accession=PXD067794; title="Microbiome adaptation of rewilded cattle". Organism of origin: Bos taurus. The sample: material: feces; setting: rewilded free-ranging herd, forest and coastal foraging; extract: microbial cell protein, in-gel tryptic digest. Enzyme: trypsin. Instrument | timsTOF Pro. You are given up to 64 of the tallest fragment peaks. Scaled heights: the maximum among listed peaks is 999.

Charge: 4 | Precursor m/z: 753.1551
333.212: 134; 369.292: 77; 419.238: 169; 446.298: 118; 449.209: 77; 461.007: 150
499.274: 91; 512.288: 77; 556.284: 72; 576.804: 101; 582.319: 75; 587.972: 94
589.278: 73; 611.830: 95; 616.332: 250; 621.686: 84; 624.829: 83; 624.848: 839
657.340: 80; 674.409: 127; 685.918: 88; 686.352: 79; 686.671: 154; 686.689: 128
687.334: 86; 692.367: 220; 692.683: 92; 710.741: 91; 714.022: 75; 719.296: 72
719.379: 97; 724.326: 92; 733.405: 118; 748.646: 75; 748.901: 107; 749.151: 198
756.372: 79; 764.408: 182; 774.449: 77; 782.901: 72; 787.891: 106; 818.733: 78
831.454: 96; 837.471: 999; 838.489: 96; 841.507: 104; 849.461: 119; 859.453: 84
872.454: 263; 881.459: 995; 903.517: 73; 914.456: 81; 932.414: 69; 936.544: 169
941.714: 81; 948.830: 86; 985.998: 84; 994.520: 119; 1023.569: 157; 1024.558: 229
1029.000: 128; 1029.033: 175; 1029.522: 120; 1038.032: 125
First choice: AVDKSVLLM(ox)KPEAEFSPQSVYN(deam)LLSVK
Confidence: high
Modified residues: oxidation on M9 and deamidation on N22; Monoisotopic mass: 3008.5780 Da; Share of listed intensity explained: 54%; Bonds covered: 8 of 26; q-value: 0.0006; Residues the ladder does not order: A1-E14, F15-S16, P17-Q18, N22-L23, S25-K27
Ion assignments:
m/z 333.212: y3
m/z 419.238: y7^2
m/z 446.298: y4
m/z 512.288: y9^2
m/z 582.319: b6-H2O
m/z 587.972: b16^3
m/z 616.332: y11-NH3^2
m/z 624.848: y11^2
m/z 674.409: y6
m/z 748.646: p-H2O^4
m/z 748.901: p-NH3^4
m/z 749.151: p-NH3^4 13C
m/z 764.408: b14^2
m/z 837.471: y7
m/z 872.454: b16-H2O^2
m/z 881.459: b16^2
m/z 936.544: y8
m/z 1023.569: y9
m/z 1029.033: b19-NH3^2